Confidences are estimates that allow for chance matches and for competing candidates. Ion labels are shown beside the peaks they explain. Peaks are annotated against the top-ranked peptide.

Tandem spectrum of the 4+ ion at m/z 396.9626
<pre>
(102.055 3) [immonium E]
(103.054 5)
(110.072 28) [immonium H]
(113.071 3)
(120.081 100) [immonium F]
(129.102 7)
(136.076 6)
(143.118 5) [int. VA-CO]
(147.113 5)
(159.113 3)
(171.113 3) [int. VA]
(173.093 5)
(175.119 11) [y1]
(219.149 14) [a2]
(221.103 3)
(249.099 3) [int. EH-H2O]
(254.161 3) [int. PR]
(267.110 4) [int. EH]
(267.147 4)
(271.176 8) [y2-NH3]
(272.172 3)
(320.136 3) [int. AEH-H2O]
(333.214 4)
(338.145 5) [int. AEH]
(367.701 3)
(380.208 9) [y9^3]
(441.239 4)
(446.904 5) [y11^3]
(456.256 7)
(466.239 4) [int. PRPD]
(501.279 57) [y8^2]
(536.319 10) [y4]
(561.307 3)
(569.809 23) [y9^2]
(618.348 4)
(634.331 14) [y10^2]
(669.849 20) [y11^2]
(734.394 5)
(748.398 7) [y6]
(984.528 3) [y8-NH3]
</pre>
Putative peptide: FVAEHPRPDTFIR (99%)
Precursor mass error: +0.3 ppm | Matched intensity: 82% | Cleavages seen: 7 of 12 | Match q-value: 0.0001 | Stretches of unproven order: F1-V2, P6-R7, P8-D9, T10-I12

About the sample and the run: Protease used: trypsin. The experiment used Q Exactive as its mass spectrometer.